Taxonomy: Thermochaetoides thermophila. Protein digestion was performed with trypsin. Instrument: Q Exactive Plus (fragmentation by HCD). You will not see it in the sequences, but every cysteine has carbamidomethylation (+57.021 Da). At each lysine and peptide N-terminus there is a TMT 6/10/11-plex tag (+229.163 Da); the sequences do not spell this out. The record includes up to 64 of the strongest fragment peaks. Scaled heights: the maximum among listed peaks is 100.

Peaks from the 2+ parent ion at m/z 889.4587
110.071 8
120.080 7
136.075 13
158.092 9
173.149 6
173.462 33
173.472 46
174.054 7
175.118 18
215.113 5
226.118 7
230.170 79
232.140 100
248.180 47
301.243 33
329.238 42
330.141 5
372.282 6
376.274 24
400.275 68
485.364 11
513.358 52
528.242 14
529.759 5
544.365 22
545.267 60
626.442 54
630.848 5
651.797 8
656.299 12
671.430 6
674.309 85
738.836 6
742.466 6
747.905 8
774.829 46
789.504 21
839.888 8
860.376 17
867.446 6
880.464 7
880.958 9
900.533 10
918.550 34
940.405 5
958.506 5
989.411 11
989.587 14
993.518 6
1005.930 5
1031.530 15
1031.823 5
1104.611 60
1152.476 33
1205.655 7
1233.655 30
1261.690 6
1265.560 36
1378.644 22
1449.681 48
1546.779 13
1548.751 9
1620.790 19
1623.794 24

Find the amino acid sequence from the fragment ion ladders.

The uncharged mass of the precursor at m/z 889.4587 (2+) is 1776.903 Da.

Start at 19.018 (water plus a proton) and follow the y series from the C-terminus:
y1 175.118: +156.100 = R
y2 232.140: +57.022 = G
y? 545.267: +313.127 = a gap of unknown composition
y? 674.309: +129.042 = E
y? 860.376: +186.067 = a gap that fits W, or A + D, or E + G (order open)
y? 989.411: +129.035 = E
y? 1152.476: +163.065 = Y
y? 1265.560: +113.084 = L/I
y? 1378.644: +113.084 = L/I
y? 1449.681: +71.037 = A
Final y -> MH+: 328.23 = V with the terminal +229.16

b ladder, starting at 1.007 for a proton, read from the N-terminus:
b1 329.238: +328.231 = V with the terminal +229.16
b2 400.275: +71.037 = A
b3 513.358: +113.083 = L/I
b4 626.442: +113.084 = L/I
b5 789.504: +163.062 = Y
b6 918.550: +129.046 = E
b7 989.587: +71.037 = A
b8 1104.611: +115.024 = D
b9 1233.655: +129.044 = E
b? 1546.779: +313.124 = a gap of unknown composition
Whole peptide (MH+, less water) minus the last b ion: 213.12 = a gap that fits G + R, or N + V (order open)

Partial sequence: VALLYEADE[gap 313.124]GR. Any L could be I.

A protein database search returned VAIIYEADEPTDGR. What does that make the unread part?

Gap 313.124 -> PTD (313.127)
Whole peptide: calculated 1776.910 Da, measured 1776.903.

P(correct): 99%
Fragment ions: 136.075 = immonium Y | 158.092 = y1-NH3 | 175.118 = y1 | 215.113 = y2-NH3 | 230.170 = whole tag | 232.140 = y2 | 301.243 = a1 | 329.238 = b1 | 330.141 = y3-NH3 | 372.282 = a2 | 400.275 = b2 | 485.364 = a3 | 513.358 = b3 | 528.242 = y5-NH3 | 545.267 = y5 | 626.442 = b4 | 656.299 = y6-H2O | 674.309 = y6 | 789.504 = b5 | 860.376 = y8 | 900.533 = b6-H2O | 918.550 = b6 | 989.411 = y9 | 989.587 = b7 | 1104.611 = b8 | 1152.476 = y10 | 1205.655 = a9 | 1233.655 = b9 | 1265.560 = y11 | 1378.644 = y12 | 1449.681 = y13 | 1546.779 = b12